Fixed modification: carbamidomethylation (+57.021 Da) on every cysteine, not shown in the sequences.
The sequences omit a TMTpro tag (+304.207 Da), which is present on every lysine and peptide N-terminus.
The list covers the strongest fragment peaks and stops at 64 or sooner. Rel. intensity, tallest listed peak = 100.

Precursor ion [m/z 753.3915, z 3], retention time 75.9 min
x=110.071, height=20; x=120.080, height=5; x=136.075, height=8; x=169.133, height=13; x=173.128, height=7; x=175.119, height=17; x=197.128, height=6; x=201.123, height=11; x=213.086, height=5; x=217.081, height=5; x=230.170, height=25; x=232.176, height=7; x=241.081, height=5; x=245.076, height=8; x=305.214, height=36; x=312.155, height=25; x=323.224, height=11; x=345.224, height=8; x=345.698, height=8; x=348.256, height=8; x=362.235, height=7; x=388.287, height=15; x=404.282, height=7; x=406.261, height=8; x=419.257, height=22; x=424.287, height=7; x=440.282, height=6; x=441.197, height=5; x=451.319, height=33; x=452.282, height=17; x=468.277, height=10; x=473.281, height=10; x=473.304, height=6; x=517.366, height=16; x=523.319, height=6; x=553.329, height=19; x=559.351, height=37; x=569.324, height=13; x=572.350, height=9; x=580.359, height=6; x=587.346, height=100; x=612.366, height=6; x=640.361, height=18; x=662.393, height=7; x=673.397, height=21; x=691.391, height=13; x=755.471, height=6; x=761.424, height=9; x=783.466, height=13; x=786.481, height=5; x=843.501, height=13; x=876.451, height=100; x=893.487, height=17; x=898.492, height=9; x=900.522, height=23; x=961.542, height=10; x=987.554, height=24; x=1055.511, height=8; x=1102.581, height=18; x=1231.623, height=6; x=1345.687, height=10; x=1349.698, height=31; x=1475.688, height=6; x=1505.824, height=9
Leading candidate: GGPAPVDEEDSGGLTVQGLR, almost certain, 99%
Theoretical neutral mass: 2257.1511 Da; Explained intensity: 43%; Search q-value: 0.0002; Taxon: Mus musculus; Neutral mass: 2257.153 Da; Order not shown by the fragments: P3-A4, P5-V6, G18-L19
Peak annotations:
y1 175.119
intact tag 305.214
internal PVD 312.155
y3 345.224
b1 362.235
b2 419.257
internal PVDE 441.197
y4 473.281
a4 559.351
y5 572.350
b4 587.346
y6 673.397
a6 755.471
b6 783.466
y7 786.481
y8 843.501
b7 898.492
y9 900.522
y10 987.554
y11 1102.581
y12 1231.623
y14 1475.688

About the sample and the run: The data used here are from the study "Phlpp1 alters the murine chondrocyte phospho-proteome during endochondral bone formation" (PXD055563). Taxon: Mus musculus. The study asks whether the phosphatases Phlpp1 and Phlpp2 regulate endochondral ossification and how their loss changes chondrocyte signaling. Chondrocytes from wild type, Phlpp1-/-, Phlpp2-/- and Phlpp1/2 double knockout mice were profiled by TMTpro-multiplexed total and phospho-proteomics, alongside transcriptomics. Recorded for this sample: material: chondrocytes; extract: total protein (unenriched); fraction: 01. Enzymatic digestion was performed using trypsin. Recorded on Orbitrap Fusion Lumos.